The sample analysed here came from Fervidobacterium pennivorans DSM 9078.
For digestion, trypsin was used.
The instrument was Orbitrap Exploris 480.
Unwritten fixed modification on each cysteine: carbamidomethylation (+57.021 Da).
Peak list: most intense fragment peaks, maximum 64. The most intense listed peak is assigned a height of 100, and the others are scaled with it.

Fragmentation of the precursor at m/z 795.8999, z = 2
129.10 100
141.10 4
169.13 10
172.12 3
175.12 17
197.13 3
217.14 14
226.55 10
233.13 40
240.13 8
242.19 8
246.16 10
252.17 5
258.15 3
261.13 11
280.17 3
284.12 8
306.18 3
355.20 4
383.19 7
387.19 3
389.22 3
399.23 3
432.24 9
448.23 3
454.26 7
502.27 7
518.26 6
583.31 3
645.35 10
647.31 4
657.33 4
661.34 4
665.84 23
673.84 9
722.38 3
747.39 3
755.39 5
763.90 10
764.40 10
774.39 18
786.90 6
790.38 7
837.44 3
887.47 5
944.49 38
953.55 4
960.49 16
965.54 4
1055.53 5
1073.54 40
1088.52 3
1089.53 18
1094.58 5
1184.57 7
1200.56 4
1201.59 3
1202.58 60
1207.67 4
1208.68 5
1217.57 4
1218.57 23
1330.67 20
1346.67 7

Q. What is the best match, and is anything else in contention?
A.
1. M[Oxidation]LKEEGIENVWAR, probability 99%

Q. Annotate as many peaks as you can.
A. {"175.12": "y1", "246.16": "y2", "432.24": "y3", "645.35": "y5", "774.39": "y6", "887.47": "y7", "944.49": "y8", "1073.54": "y9", "1202.58": "y10", "1330.67": "y11", "665.84": "y11++", "722.38": "y12++", "261.13": "b2", "389.22": "b3", "518.26": "b4", "647.31": "b5", "1055.53": "y9-H2O", "1184.57": "y10-H2O", "657.33": "y11-NH3++", "197.13": "b2-CH4SO", "454.26": "b4-CH4SO", "583.31": "b5-CH4SO", "233.13": "a2", "763.90": "prec-CH4SO++", "786.90": "prec-H2O++", "240.13": "int. KE-H2O", "242.19": "int. LK", "258.15": "int. KE", "387.19": "int. KEE", "764.40": "prec-CH4SO++ M+1"}